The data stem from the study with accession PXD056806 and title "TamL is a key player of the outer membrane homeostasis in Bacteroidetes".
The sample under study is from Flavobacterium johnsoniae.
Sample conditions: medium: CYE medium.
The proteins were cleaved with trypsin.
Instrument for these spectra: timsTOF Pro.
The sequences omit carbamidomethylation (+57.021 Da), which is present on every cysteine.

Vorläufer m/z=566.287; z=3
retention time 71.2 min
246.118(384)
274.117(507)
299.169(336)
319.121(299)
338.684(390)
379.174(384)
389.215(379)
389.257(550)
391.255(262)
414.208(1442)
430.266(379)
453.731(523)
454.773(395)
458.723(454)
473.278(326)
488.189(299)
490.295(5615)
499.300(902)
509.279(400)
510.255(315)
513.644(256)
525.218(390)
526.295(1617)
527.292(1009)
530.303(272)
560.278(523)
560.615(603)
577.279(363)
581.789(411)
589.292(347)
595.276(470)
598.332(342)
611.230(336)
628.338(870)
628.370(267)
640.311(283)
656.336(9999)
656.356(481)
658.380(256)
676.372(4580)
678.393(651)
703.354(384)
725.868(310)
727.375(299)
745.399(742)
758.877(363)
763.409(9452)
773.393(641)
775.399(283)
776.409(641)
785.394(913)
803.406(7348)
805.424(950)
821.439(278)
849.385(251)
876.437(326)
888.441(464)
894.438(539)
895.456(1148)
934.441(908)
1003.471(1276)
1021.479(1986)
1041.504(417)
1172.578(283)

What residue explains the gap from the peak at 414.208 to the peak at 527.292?
The difference is 113.084, which corresponds to leucine or isoleucine (L/I), residue mass 113.084.

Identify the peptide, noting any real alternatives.
ERQIEFMSWTTLR - firm, 99%

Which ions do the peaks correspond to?
656.336 is b5, 763.409 is y6, 803.406 is b6, 490.295 is y4, 676.372 is y5, 1021.479 is b8, 414.208 is b3, 1003.471 is b8-H2O, 527.292 is b4, 785.394 is b6-H2O, 934.441 is b7, 499.300 is a4, 628.338 is a5, 745.399 is y6-H2O, 560.615 is parent-NH3^3, 389.257 is y3, 894.438 is y7, 560.278 is parent-H2O^3, 274.117 is internal SW, 595.276 is b9-H2O^2, 458.723 is b7-H2O^2, 1041.504 is y8, 509.279 is b4-H2O, 577.279 is y9-NH3^2, 473.278 is y4-NH3, 876.437 is y7-H2O, 775.399 is y12-H2O^2, 658.380 is y5-H2O

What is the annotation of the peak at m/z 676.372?
m/z 676.372 corresponds to y5, i.e. the last 5 residues (WTTLR), charge 1+.

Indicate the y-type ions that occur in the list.
y3, y4, y5, y6, y7 and y8.